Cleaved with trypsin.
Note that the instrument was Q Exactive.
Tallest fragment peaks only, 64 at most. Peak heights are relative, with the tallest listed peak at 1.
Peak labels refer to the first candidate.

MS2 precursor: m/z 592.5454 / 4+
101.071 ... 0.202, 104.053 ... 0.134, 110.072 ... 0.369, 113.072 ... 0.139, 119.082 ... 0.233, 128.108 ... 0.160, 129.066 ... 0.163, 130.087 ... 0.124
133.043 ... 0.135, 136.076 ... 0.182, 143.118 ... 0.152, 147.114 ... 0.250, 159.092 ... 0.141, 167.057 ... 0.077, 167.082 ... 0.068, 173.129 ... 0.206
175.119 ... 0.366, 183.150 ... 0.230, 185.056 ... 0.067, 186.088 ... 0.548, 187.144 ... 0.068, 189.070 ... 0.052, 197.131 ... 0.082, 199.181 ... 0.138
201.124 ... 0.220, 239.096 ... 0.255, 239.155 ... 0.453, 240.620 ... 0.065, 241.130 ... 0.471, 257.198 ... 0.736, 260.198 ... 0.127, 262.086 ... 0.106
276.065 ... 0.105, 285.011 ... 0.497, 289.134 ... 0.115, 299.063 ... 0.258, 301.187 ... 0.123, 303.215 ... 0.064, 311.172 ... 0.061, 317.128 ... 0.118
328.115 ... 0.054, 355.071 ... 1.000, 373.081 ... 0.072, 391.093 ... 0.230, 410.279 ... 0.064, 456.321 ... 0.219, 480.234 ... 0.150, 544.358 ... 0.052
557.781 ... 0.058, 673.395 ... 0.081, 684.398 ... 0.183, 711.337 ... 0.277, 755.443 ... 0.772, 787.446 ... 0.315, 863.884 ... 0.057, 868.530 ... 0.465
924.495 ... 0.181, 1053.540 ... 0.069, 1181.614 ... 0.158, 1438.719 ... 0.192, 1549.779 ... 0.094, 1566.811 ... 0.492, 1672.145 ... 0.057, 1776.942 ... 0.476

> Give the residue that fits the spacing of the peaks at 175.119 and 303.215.
The gap comes to 128.096. The residue that fits is lysine (K), residue mass 128.095.

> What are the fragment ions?
101.071  imm. Q
110.072  imm. H
133.043  imm. C(cam)
159.092  imm. W
173.129  a2
175.119  y1
201.124  b2
303.215  y2
328.115  internal DDP
391.093  internal C(cam)DD
410.279  internal PIKA
544.358  y4
673.395  y5
711.337  y11-NH3++
787.446  y6
924.495  y7
1053.540  y8
1181.614  y9
1438.719  y11
1549.779  y12-NH3
1566.811  y12
1776.942  y14

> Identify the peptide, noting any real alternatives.
VTC(cam)DDPIKAWQEHNEQLKR 0.99

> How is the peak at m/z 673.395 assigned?
Peak m/z 673.395 -> y5: the last 5 residues (EQLKR), charge 1+.

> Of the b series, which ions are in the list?
b2.

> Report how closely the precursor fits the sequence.
The calculated m/z comes out at 592.5432, for an error of +3.7 ppm.